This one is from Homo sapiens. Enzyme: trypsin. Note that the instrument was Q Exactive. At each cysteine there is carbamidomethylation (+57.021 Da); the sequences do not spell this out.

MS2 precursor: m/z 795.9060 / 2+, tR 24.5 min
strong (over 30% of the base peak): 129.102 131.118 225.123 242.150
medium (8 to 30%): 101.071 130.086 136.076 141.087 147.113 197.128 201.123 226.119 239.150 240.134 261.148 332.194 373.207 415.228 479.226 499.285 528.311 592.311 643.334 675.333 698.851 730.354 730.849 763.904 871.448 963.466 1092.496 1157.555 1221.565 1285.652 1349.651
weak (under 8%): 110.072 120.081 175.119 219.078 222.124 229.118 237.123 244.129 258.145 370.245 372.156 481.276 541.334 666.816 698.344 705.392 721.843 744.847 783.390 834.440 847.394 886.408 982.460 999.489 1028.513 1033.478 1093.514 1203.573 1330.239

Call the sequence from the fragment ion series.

For the precursor at m/z 795.9060 in charge state 2+, the neutral mass is 1589.797 Da.

y series read C-terminus first; origin at water plus a proton (19.018):
y1 147.113: +128.095 = K
y3 332.194: +185.081 = maybe A + N, or G + Q; order not shown
y4 479.226: +147.032 = M(+15.99)
y5 592.311: +113.085 = L/I
y6 705.392: +113.081 = L/I
y7 834.440: +129.048 = E
y8 963.466: +129.026 = E
y10 1221.565: +258.099 = possibly E + E
y11 1349.651: +128.086 = K
The whole peptide (MH+) lies 241.15 above the last y ion, matching maybe L/I + Q; order not shown

We read the b series from the N-terminus, starting from a proton (1.007):
b2 242.150: +241.143 = maybe L/I + Q; order not shown
b3 370.245: +128.095 = K
b4 499.285: +129.040 = E
b(n) 886.408: +387.123 = unidentified residues
b(n) 999.489: +113.081 = L/I

Between the cleavages of b 499.285 and y 963.466, by the precursor mass: 129.06 = E

From these steps alone: (241.143 Da)KEEEELLM(ox)(185.081 Da)K. Read L as L or I.

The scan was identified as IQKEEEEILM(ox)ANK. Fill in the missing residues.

The gap of 241.143 is IQ, calculated 241.143.
The gap of 185.081 is AN, calculated 185.080.
Calculated mass 1589.797 Da; observed 1589.797 Da.

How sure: 99%
Interpreted peaks: y1-H2O (129.10), b2 (242.15), b2-NH3 (225.12), KE-H2O internal (240.13), y11 2+ (675.33), y1 (147.11), y11-CH4SO 2+ (643.33), y11 (1349.65), y10 (1221.57), y1-NH3 (130.09), y3 (332.19), y11-CH4SO (1285.65), y5 (592.31), b4 (499.29), y12-NH3 2+ (730.85), precursor-CH4SO 2+ (763.90), y8 (963.47), y5-CH4SO (528.31), y12-H2O 2+ (730.35), y4 (479.23), y4-CH4SO (415.23), immonium Q (101.07), b4-H2O (481.28), y2-NH3 (244.13), b3 (370.25), y6 (705.39), b8 (999.49), KE internal (258.15), y10-H2O (1203.57), y7 (834.44), y11-NH3 2+ (666.82), b8-NH3 (982.46), b7 (886.41), M(ox)A internal (219.08)